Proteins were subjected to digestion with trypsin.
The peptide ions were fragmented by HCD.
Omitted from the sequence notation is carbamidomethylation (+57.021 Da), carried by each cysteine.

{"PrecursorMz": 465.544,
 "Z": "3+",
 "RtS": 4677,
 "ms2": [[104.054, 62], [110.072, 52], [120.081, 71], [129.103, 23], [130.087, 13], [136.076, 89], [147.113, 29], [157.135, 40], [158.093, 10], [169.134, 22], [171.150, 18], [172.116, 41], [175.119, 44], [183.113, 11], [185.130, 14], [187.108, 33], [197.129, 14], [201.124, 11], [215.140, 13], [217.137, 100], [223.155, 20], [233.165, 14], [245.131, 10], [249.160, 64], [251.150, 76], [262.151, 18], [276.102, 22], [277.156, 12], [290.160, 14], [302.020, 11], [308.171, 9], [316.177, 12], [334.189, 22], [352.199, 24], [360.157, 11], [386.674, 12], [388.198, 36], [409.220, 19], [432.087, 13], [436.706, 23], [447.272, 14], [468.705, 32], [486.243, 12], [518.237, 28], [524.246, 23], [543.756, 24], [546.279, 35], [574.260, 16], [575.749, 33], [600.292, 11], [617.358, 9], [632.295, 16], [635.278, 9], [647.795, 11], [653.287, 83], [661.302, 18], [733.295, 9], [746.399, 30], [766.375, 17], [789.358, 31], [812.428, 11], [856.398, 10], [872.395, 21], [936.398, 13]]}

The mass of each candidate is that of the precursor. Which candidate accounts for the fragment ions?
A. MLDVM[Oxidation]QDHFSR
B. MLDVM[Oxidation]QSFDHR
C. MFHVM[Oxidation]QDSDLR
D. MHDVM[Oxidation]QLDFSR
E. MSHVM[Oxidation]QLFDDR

Best fit: A
Matched b and y ions by option: 13 for A, 10 for B, 2 for C, 5 for D and 2 for E.

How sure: firm
What each peak is:
m/z 217.14: a2
m/z 120.08: immonium F
m/z 104.05: immonium M
m/z 110.07: immonium H
m/z 175.12: y1
m/z 546.28: y4
m/z 575.75: y9++
m/z 468.71: y7++
m/z 789.36: y6
m/z 518.24: y8++
m/z 543.76: y9-CH4SO++
m/z 436.71: y7-CH4SO++
m/z 872.40: y7-CH4SO
m/z 409.22: y3
m/z 262.15: y2
m/z 661.30: y5
m/z 632.30: y10++
m/z 936.40: y7
m/z 386.67: y6-NH3++
m/z 360.16: b3
m/z 600.29: y10-CH4SO++
m/z 158.09: y1-NH3
m/z 245.13: b2